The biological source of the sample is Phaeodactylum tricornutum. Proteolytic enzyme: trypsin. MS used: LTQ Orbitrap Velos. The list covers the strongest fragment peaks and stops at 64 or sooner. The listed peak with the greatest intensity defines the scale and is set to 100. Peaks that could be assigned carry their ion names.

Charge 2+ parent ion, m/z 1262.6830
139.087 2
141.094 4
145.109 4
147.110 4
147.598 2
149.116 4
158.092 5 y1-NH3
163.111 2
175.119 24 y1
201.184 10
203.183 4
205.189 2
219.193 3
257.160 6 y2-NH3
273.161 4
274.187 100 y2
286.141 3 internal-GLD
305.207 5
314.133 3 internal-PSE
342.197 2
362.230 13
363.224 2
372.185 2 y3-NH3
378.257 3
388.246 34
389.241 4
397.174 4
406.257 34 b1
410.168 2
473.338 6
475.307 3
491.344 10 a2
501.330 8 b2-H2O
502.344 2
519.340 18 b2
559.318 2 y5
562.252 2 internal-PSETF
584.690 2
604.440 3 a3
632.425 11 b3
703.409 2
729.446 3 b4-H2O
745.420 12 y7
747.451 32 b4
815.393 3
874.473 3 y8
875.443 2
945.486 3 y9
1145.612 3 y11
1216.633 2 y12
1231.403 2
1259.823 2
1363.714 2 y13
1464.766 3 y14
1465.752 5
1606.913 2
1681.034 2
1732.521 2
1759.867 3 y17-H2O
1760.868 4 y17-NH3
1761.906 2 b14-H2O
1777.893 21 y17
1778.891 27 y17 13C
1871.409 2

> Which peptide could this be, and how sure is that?
[+304.2054]-TILDPSETFASLAESVGLDVR
Confidence: 99%

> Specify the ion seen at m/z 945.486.
The ion y9 gives the peak at m/z 945.486; it corresponds to the last 9 residues (AESVGLDVR), charge 1+.

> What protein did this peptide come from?
RNA helicase (PTTT1_LOCUS25847, A0A8J9T6Z0), residues 2 to 22.

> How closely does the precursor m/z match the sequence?
theoretical_mz=1262.6760; error=+5.5 ppm.